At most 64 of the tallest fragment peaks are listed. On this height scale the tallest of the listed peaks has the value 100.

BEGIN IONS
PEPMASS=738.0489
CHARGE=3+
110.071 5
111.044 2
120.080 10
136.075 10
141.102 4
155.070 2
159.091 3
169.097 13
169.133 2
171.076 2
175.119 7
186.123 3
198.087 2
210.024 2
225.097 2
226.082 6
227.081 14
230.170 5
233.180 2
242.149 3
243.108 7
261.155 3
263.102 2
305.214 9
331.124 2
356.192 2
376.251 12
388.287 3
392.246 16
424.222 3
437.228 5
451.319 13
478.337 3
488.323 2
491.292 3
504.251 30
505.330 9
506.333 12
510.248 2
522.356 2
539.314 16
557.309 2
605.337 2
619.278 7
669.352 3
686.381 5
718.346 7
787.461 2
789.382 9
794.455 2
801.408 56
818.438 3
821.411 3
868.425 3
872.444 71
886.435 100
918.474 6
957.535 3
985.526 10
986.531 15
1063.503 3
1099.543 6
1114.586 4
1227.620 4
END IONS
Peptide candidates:
#1 (tmtpro)-AYFDALQNVPAVDGSNAR - 99%
Molecular formula: C91[13C]7H151N25[15N]2O31 | Share of listed intensity explained: 70% | Bond coverage: 14 of 17 | Neutral mass: 2211.125 Da
Peak annotations: 120.08 (imm F), 136.08 (imm Y), 141.10 (PA-CO internal), 169.10 (PA internal), 175.12 (y1), 242.15 (LQ internal), 243.11 (QN internal), 263.10 (FD internal), 305.21 (whole tag), 356.19 (LQN internal), 376.25 (b1), 504.25 (y5), 539.31 (b2), 619.28 (y6), 686.38 (b3), 718.35 (y7), 789.38 (y8), 801.41 (b4), 868.43 (y9-H2O), 872.44 (b5), 886.44 (y9), 957.54 (a6), 985.53 (b6), 1099.54 (y11), 1227.62 (b8)

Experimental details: Enzymatic digestion was performed using trypsin. The measurements were made on Orbitrap Exploris 480. Note that fragments of known charge are reported as if singly charged.